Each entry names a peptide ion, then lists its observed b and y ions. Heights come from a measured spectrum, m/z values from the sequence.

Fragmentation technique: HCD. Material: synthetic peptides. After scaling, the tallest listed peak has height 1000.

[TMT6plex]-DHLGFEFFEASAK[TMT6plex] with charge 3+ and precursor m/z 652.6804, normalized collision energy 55
241.632|210 (b_2++)
298.174|100 (b_3++)
326.684|340 (b_4++)
345.197|880 (b_1)
376.276|190 (y_1)
400.219|20 (b_5++)
447.313|90 (y_2)
464.740|10 (b_6++)
482.256|1000 (b_2)
534.345|70 (y_3)
595.340|100 (b_3)
605.382|40 (y_4)
652.362|160 (b_4)
734.425|10 (y_5)
799.430|20 (b_5)

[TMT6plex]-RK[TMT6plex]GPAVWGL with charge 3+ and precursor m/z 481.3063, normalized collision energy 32
132.102|260 (y_1)
189.123|380 (y_2)
193.639|20 (b_1++)
372.268|30 (b_2++)
375.203|110 (y_3)
400.779|20 (b_3++)
449.305|20 (b_4++)
484.824|410 (b_5++)
534.358|1000 (b_6++)
627.398|460 (b_7++)
655.909|540 (b_8++)
1067.709|30 (b_6)

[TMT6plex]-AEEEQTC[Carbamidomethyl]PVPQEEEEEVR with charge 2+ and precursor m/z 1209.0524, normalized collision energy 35
175.119|205 (y_1)
274.187|282 (y_2)
301.207|205 (b_1)
403.230|77 (y_3)
430.250|231 (b_2)
532.273|128 (y_4)
559.292|282 (b_3)
661.315|154 (y_5)
688.335|359 (b_4)
790.358|128 (y_6)
816.394|385 (b_5)
917.441|256 (b_6)
919.400|51 (y_7)
1047.459|51 (y_8)
1077.472|487 (b_7)
1144.512|1000 (y_9)
1174.525|103 (b_8)
1243.580|51 (y_10)
1273.593|590 (b_9)
1340.633|539 (y_11)
1500.663|205 (y_12)
1601.711|179 (y_13)
1729.770|77 (y_14)
1858.812|77 (y_15)
1987.855|51 (y_16)

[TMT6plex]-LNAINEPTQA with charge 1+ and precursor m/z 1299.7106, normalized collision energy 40
218.114|30 (y_2)
319.161|20 (y_3)
343.254|390 (b_1)
416.214|30 (y_4)
457.297|1000 (b_2)
528.334|640 (b_3)
641.418|180 (b_4)
755.461|170 (b_5)
884.504|30 (b_6)

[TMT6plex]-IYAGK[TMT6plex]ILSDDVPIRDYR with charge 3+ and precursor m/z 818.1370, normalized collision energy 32
175.119|70 (y_1)
338.182|1000 (y_2)
343.254|100 (b_1)
410.227|30 (y_6++)
453.209|40 (y_3)
459.761|300 (y_7++)
496.321|30 (b_5++)
506.318|40 (b_2)
517.275|110 (y_8++)
552.863|40 (b_6++)
577.355|30 (b_3)
609.405|40 (b_7++)
710.434|100 (b_9++)
767.948|170 (b_10++)
817.482|100 (b_11++)
819.447|20 (y_6)
918.516|50 (y_7)
974.047|10 (y_15++)
1000.601|10 (b_14++)
1033.542|30 (y_8)
1055.578|30 (y_16++)
1058.114|350 (b_15++)
1139.646|30 (b_16++)
1419.861|20 (b_9)
1534.888|30 (b_10)

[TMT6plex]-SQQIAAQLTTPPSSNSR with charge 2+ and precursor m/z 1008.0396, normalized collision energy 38
175.119|100 (y_1)
262.151|50 (y_2)
317.202|300 (b_1)
376.194|60 (y_3)
445.261|390 (b_2)
463.226|70 (y_4)
550.258|40 (y_5)
573.319|970 (b_3)
647.311|120 (y_6)
686.403|600 (b_4)
744.363|1000 (y_7)
757.441|480 (b_5)
828.478|340 (b_6)
845.411|140 (y_8)
946.459|240 (y_9)
956.536|400 (b_7)
1059.543|140 (y_10)
1069.620|150 (b_8)
1170.668|100 (b_9)
1187.601|160 (y_11)
1258.639|150 (y_12)
1271.716|80 (b_10)
1329.676|260 (y_13)
1442.760|90 (y_14)

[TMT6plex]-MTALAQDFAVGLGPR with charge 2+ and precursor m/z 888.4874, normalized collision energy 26
175.119|50 (y_1)
272.172|40 (y_2)
329.193|140 (y_3)
361.211|540 (b_1)
442.277|40 (y_4)
462.258|310 (b_2)
499.299|230 (y_5)
533.295|420 (b_3)
598.367|60 (y_6)
646.380|580 (b_4)
669.404|90 (y_7)
717.417|370 (b_5)
816.473|1000 (y_8)
845.475|170 (b_6)
931.500|200 (y_9)
960.502|890 (b_7)
1059.558|290 (y_10)
1107.571|90 (b_8)
1130.595|530 (y_11)
1178.608|220 (b_9)
1243.679|270 (y_12)
1277.676|230 (b_10)
1314.716|230 (y_13)
1334.698|80 (b_11)
1415.764|370 (y_14)
1447.782|150 (b_12)
1504.803|80 (b_13)

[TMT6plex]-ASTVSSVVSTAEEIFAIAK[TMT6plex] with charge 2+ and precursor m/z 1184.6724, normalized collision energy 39
301.207|310 (b_1)
376.276|1000 (y_1)
388.239|200 (b_2)
447.313|670 (y_2)
489.287|460 (b_3)
560.397|250 (y_3)
588.355|400 (b_4)
631.434|350 (y_4)
675.387|200 (b_5)
762.419|500 (b_6)
778.502|290 (y_5)
861.488|530 (b_7)
891.586|140 (y_6)
960.556|430 (b_8)
1020.629|170 (y_7)
1047.588|190 (b_9)
1477.758|220 (b_13)